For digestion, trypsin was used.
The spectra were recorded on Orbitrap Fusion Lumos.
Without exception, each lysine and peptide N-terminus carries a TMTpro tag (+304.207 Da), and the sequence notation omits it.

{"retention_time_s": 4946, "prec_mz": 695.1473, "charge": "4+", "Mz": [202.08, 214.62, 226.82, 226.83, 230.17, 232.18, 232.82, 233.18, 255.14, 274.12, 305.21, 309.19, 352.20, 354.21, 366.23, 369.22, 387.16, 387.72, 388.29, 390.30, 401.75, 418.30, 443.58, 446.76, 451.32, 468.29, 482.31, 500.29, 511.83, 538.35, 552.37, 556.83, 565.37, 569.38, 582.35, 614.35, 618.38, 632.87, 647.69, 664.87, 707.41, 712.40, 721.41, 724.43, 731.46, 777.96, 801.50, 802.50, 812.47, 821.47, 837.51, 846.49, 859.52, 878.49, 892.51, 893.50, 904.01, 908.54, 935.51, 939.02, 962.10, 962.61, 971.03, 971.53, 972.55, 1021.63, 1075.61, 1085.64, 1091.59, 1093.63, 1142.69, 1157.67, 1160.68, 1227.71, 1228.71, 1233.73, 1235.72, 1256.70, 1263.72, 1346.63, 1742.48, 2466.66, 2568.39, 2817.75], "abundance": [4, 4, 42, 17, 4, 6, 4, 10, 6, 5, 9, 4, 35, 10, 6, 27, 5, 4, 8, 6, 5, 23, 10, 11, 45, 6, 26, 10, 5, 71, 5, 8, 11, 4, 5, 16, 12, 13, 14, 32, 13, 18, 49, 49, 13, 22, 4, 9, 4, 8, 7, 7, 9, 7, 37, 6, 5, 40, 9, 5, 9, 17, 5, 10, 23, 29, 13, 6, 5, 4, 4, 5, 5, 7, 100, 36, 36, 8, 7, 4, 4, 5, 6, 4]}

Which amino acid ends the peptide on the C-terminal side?
Lysine [K].

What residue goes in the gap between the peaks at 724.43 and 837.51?
With a residue mass of 113.08, leucine or isoleucine (L/I) matches the gap of 113.08.

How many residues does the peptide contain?
It contains 16 residues.

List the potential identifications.
M[+15.9949]KDIDTLISNNALWSK - confident

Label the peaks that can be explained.
y1 (451.32); y2 (538.35); y3 (724.43); y4 (837.51); b3^2 (500.29); b4^2 (556.83); b5^2 (614.35); b6^2 (664.87); b7^2 (721.41); b8^2 (777.96); b9^2 (821.47); b10^2 (878.49); b11^2 (935.51); b12^2 (971.03); y3-NH3^2 (354.21); b7-H2O^2 (712.40); b9-H2O^2 (812.47); internal SNNA (387.16); cleaved tag (305.21); b12^2 13C (971.53)
Probably co-isolated: LFLTEIPPR (2+, m/z 695.42): y3 (369.22); y4 (482.31); b2 (565.37); b5 (908.54); y8 (972.55); b6 (1021.63)